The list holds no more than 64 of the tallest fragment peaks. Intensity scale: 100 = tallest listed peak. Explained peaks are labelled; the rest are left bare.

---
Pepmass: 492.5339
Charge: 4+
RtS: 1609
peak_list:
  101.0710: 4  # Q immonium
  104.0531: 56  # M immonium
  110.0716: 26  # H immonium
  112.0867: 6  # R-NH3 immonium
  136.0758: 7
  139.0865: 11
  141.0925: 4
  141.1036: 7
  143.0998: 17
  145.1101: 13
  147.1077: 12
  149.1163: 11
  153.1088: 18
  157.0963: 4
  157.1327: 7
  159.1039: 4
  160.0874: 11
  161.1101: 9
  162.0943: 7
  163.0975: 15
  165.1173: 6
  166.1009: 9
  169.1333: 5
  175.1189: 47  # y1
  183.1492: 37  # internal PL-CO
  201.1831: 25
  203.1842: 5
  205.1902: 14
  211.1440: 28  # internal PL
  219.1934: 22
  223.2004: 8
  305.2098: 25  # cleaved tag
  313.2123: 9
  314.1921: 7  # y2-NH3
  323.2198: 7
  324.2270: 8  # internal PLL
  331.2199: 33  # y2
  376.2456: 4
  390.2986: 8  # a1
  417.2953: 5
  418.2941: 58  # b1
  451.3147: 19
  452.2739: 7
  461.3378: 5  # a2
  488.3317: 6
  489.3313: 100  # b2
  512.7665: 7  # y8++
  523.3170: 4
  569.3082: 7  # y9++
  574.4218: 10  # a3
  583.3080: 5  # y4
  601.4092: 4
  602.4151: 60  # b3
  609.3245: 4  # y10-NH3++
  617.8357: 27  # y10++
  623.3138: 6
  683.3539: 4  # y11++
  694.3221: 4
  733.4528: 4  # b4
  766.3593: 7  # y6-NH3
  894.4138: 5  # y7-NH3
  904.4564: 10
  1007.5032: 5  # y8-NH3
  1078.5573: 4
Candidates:
1) (+304.21)-IALMPLLQAEHDRR, 0.99
Elemental formula: C79[13C]7H147N26[15N]O23S
Calculated mass: 1966.1089 Da
Matched intensity: 63%
Bond coverage: 9 of 13
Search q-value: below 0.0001
Protein: NADH dehydrogenase [ubiquinone] 1 alpha subcomplex subunit 13 (A0A3Q1F6X1)
Species: Acanthochromis polyacanthus
Observed mass: 1966.106 Da
Order taken from the database: L7-E10, H11-D12

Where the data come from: The biological material was derived from Acanthochromis polyacanthus. Recorded for this sample: material: whole brain; time: juvenile, 5 weeks old; extract: protein, tryptic peptides, SCX fractionated; mixed channels: control and elevated CO2 (short-term, long-term, inter-generational) for sensitive and tolerant parental phenotypes. Proteolysis: trypsin. Mass spectrometer used: Q Exactive HF.